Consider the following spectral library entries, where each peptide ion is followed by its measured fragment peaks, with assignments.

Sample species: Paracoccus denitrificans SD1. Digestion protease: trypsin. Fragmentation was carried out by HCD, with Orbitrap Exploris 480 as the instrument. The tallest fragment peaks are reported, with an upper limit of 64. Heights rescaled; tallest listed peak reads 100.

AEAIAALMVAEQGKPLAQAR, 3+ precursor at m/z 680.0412
143.081 ... 4 <int(AA)>
155.081 ... 10
157.134 ... 22 <int(AI-28)>
173.092 ... 40 <a2>
175.119 ... 9 <y1>
185.128 ... 18 <int(AI)>
186.124 ... 4 <int(GK)>
201.087 ... 96 <b2>
211.144 ... 4 <int(PL)>
245.131 ... 4 <int(LM)>
246.156 ... 4 <y2>
256.165 ... 27 <int(AIA)>
272.124 ... 100 <b3>
296.163 ... 4
314.176 ... 5
316.168 ... 7 <int(ALM)>
327.203 ... 12 <int(AIAA)>
343.161 ... 15
357.213 ... 15 <a4>
367.197 ... 5 <b4-18>
374.214 ... 5 <y3>
385.208 ... 13 <b4>
387.204 ... 12 <int(AALM)>
401.209 ... 4
411.223 ... 4
414.198 ... 6
415.241 ... 5
428.251 ... 4 <a5>
440.289 ... 5
445.251 ... 6 <y4>
449.734 ... 10
456.247 ... 7 <b5>
458.243 ... 4
484.785 ... 4 <y9^2>
486.275 ... 10
527.281 ... 8 <b6>
540.299 ... 4 <y10-18^2>
549.307 ... 7 <y10^2>
557.314 ... 6
571.326 ... 4
584.825 ... 24 <y11^2>
634.359 ... 28 <y12^2>
655.388 ... 74 <y6>
671.344 ... 4
699.879 ... 43 <y13^2>
718.865 ... 4
756.421 ... 40 <y14^2>
783.485 ... 9 <y7>
784.886 ... 4
791.940 ... 52 <y15^2>
801.412 ... 7
814.403 ... 3
827.458 ... 90 <y16^2>
840.505 ... 37 <y8>
884.001 ... 19 <y17^2>
898.459 ... 9
906.506 ... 5
919.519 ... 30 <y18^2>
968.562 ... 24 <y9>
1097.607 ... 24 <y10>
1151.618 ... 4 <y11-17>
1168.642 ... 45 <y11>
1267.710 ... 20 <y12>
1398.756 ... 10 <y13>
Posterior probability: 99%

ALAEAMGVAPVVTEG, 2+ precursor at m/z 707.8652
102.055 ... 19 <immonium E>
120.081 ... 7
129.103 ... 7
136.076 ... 9
157.133 ... 25 <a2>
169.133 ... 22 <int(PV-28)>
173.128 ... 7 <int(VT-28)>
183.113 ... 15 <int(VT-18)>
185.093 ... 7
185.128 ... 37 <b2>
187.071 ... 100 <y2-18>
197.128 ... 28 <int(PV)>
201.087 ... 18 <int(AE)>
201.123 ... 9 <int(VT)>
203.103 ... 40 <int(TE-28)>
205.082 ... 34 <y2>
213.087 ... 10 <int(TE-18)>
231.097 ... 98 <int(TE)>
256.165 ... 23 <b3>
268.165 ... 19 <int(VAP)>
272.124 ... 24 <int(AEA)>
288.114 ... 8 <y3-18>
296.196 ... 40 <int(PVV)>
306.129 ... 54 <y3>
312.156 ... 7
339.239 ... 10
343.161 ... 9
359.174 ... 9 <int(AMGV)>
367.234 ... 19 <int(VAPV)>
379.234 ... 35
385.207 ... 21 <b4>
387.186 ... 8 <y4-18>
397.246 ... 14 <int(PVVT)>
405.200 ... 11 <y4>
407.710 ... 11
428.250 ... 7 <a5>
430.212 ... 7
450.271 ... 16
456.243 ... 37 <b5>
468.283 ... 9
508.275 ... 7
510.291 ... 6
513.267 ... 7
526.286 ... 8 <int(PVVTE)>
559.248 ... 12
579.312 ... 8
587.284 ... 16 <b6>
597.328 ... 8
601.320 ... 29 <y6>
612.333 ... 10
614.336 ... 8
630.290 ... 17
644.305 ... 25 <b7>
654.343 ... 9 <y7-18>
672.352 ... 30 <y7>
683.378 ... 11
701.327 ... 7
715.361 ... 16
725.363 ... 10 <b8-18>
743.375 ... 41 <b8>
796.393 ... 9 <b9-18>
814.413 ... 52 <b9>
911.466 ... 7 <b10>
1010.539 ... 18 <b11>
Posterior probability: 99%

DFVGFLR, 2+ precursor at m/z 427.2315
65.707 ... 2
69.347 ... 1
70.066 ... 1
72.082 ... 26 <immonium V>
86.097 ... 8 <immonium L/I>
88.040 ... 2 <a1>
120.081 ... 19 <immonium F>
130.065 ... 1
156.113 ... 1
157.097 ... 1 <int(VG)>
158.092 ... 2 <y1-17>
175.087 ... 7
175.119 ... 11 <y1>
190.086 ... 2
205.097 ... 2 <int(GF)>
217.097 ... 4
219.149 ... 2
235.108 ... 100 <a2>
245.092 ... 2 <b2-18>
263.103 ... 31 <b2>
271.176 ... 5 <y2-17>
288.203 ... 3 <y2>
304.165 ... 2 <int(FVG)>
316.165 ... 1
418.244 ... 2 <y3-17>
435.272 ... 4 <y3>
457.253 ... 1
475.266 ... 2 <y4-17>
492.293 ... 61 <y4>
574.335 ... 2 <y5-17>
591.361 ... 51 <y5>
Posterior probability: 99%

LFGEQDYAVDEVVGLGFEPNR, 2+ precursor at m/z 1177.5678
175.119 ... 10 <y1>
233.165 ... 20 <a2>
244.092 ... 9 <int(QD)>
258.108 ... 4 <int(EQ)>
261.159 ... 14 <b2>
315.129 ... 10 <int(GEQ)>
316.167 ... 3
318.182 ... 8 <b3>
334.140 ... 5 <int(FGE)>
334.176 ... 5 <int(YAV)>
369.188 ... 5 <y3-17>
373.209 ... 5
386.214 ... 56 <y3>
419.230 ... 4 <a4>
430.158 ... 15 <int(GEQD)>
447.223 ... 8 <b4>
462.199 ... 9 <int(FGEQ)>
463.212 ... 3
515.256 ... 17 <y4>
516.253 ... 3
575.278 ... 3 <b5>
577.228 ... 11
593.220 ... 3
662.322 ... 13 <y5>
664.253 ... 8
665.273 ... 4
672.293 ... 3 <b6-18>
673.286 ... 4 <b6-17>
690.307 ... 15 <b6>
719.346 ... 68 <y6>
740.279 ... 3
777.343 ... 3
811.327 ... 8
825.384 ... 4
832.433 ... 17 <y7>
835.370 ... 3 <b7-18>
836.356 ... 4 <b7-17>
853.370 ... 4 <b7>
889.451 ... 100 <y8>
891.434 ... 3
906.402 ... 8 <b8-18>
924.414 ... 11 <b8>
931.463 ... 3
988.522 ... 55 <y9>
1023.474 ... 12 <b9>
1087.588 ... 27 <y10>
1115.086 ... 4
1138.498 ... 5 <b10>
1199.607 ... 3 <y11-17>
1216.630 ... 37 <y11>
1267.549 ... 4 <b11>
1289.659 ... 4
1331.659 ... 77 <y12>
1413.716 ... 3 <y13-17>
1430.723 ... 62 <y13>
1501.763 ... 62 <y14>
1533.715 ... 9
1664.836 ... 27 <y15>
1763.804 ... 3
1779.856 ... 30 <y16>
1890.880 ... 3 <y17-17>
1907.929 ... 12 <y17>
1921.866 ... 4
2094.970 ... 7
Posterior probability: 99%